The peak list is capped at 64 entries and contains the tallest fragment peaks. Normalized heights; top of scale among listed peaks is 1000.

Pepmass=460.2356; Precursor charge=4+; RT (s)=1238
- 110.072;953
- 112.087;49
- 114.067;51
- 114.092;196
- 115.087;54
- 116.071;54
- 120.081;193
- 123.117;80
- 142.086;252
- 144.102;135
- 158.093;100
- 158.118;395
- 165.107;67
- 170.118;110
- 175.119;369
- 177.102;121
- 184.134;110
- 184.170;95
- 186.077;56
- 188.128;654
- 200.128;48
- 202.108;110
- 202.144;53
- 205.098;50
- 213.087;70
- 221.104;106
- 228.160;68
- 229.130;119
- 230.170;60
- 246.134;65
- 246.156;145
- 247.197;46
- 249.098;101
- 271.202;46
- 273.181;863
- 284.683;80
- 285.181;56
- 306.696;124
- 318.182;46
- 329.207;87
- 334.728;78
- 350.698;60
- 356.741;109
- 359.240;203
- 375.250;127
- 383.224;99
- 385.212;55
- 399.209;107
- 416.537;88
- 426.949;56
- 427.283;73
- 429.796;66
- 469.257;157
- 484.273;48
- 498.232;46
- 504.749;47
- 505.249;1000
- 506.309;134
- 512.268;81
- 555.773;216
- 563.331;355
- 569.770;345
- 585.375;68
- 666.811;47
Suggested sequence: [+229.1629]-H[+15.9949]EERPDEHGFIAR (very likely)
Intensity explained: 48% | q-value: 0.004 | Observed mass: 1836.913 Da | Order taken from the database: E3-R4, P5-D6
Peaks accounted for:
110.072: imm(H)
112.087: imm(R-17)
120.081: imm(F)
158.093: y1-17
175.119: y1
177.102: int(GF-28)
205.098: int(GF)
213.087: int(PD)
229.130: y2-17
230.170: intact tag
246.156: y2
318.182: int(GFI)
350.698: y6^2
359.240: y3
383.224: b1
399.209: b4^2
484.273: a2
498.232: int(ERPD)
505.249: b6^2
506.309: y4
512.268: b2
563.331: y5
569.770: b7^2
666.811: b9^2

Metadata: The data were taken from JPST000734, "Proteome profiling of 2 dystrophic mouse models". The biological source of the sample is Mus musculus. Sample details: strain: C57BL/6 background; material: tibialis anterior muscle; health: mixed: healthy and Duchenne muscular dystrophy models; time: 16 weeks of age; multiplexed genotypes: wild type, mdx, mdx52 (3 mice each); fraction: IEF fraction 65. Protease used: trypsin. MS/MS on Q Exactive, fragmentation by HCD.